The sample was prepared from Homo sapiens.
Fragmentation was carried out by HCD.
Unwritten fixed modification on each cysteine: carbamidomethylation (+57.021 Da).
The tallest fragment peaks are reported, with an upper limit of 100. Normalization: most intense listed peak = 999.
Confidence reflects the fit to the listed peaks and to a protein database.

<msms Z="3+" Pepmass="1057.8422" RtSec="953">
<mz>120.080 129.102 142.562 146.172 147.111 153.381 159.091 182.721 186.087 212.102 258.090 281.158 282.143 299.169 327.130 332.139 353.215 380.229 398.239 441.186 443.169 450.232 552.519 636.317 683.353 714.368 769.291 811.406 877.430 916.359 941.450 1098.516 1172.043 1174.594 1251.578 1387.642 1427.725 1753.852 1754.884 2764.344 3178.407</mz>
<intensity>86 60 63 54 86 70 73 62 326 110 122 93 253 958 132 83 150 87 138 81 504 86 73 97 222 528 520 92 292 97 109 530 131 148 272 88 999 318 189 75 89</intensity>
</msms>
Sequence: QGLVSWGTFPCGQPNDPGVYTQVCKFTK - fairly high, 90%
Formula: C142H211N37O42S2 | Monoisotopic mass: 3170.4954 Da | Error: +3.0 ppm | Intensity explained: 76% | Bond coverage: 11 of 27 | Precursor neutral mass: 3170.505 Da | Stretches of unproven order: Q1-G2, S5-T8, P10-G12, P14-D16, P17-V19, Y20-V23, C24-T27
Peaks accounted for: y12 = 1427.73; b3 = 299.17; y19 2+ = 1098.52; y12 2+ = 714.37; int PCGQ = 443.17; b2 = 186.09; y15 = 1753.85; y15 2+ = 877.43; b3-NH3 = 282.14; y5 = 683.35; y9 = 1174.59; b4 = 398.24; int PND = 327.13; y20 2+ = 1172.04; int PC = 258.09; int PN = 212.10; y16 2+ = 941.45; b3-H2O = 281.16; b8-H2O = 811.41; y24 2+ = 1387.64; b4-H2O = 380.23; imm. F = 120.08; y1 = 147.11; imm. W = 159.09; y1-H2O = 129.10